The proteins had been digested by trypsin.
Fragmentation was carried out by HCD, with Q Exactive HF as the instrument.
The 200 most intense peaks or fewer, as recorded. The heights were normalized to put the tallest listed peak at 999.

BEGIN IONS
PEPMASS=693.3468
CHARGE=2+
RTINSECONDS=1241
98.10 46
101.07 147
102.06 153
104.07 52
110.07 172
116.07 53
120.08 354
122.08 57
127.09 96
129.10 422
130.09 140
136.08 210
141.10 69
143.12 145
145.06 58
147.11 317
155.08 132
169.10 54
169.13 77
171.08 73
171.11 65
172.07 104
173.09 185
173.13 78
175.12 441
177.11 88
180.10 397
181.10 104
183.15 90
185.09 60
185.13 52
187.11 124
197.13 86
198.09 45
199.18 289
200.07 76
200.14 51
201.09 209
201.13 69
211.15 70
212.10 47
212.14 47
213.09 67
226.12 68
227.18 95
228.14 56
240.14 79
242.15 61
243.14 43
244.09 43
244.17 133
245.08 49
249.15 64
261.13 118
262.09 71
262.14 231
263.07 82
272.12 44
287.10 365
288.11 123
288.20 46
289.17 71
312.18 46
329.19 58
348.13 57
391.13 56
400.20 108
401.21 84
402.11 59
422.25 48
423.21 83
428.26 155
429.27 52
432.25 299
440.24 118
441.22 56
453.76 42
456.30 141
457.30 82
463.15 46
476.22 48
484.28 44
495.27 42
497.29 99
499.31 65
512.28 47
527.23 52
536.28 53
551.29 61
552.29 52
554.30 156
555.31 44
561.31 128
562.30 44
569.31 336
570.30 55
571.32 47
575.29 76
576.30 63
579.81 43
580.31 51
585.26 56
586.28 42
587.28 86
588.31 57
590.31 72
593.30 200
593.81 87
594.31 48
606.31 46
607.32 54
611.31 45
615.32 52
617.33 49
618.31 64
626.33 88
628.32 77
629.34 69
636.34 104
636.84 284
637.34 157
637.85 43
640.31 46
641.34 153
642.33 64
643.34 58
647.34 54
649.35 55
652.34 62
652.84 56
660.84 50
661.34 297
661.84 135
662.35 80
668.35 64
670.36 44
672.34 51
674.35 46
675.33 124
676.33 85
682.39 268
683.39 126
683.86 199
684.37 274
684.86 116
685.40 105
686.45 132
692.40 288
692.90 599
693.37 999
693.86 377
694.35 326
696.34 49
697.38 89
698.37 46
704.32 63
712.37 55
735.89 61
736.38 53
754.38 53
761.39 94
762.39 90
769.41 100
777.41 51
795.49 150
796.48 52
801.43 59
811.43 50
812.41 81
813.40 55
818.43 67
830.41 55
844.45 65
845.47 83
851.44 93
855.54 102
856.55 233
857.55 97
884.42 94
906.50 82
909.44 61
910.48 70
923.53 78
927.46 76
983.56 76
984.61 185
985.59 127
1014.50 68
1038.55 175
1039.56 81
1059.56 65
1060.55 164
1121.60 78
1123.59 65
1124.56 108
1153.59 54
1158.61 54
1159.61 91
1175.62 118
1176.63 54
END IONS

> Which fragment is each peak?
y1-H2O at 129.10 | y5 at 569.31 | y1 at 147.11 | y4 at 432.25 | parent-CH4SO++ at 661.34 | y6 at 682.39 | y2 at 262.14 | b2 at 201.09 | y10++ at 593.30 | a2 at 173.09 | y9 at 1038.55 | imm(H) at 110.07 | b10-CH4SO at 1060.55 | imm(E) at 102.06 | y7 at 795.49 | imm(Q) at 101.07 | y1-NH3 at 130.09 | parent-CH4SO++ isotope at 661.84 | y6 isotope at 683.39 | b10 at 1124.56 | y10++ isotope at 593.81 | y8-NH3 at 906.50 | y9 isotope at 1039.56 | parent-CH4SO++ 2nd isotope at 662.35 | y10-CH4SO at 1121.60 | y8 at 923.53 | y5-H2O at 551.29 | b3 at 348.13 | internal-M[Oxidation]DQ at 391.13 | b4 at 463.15 | y8-NH3++ at 453.76

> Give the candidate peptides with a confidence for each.
AEM[Oxidation]DQILHGLDK (0.99)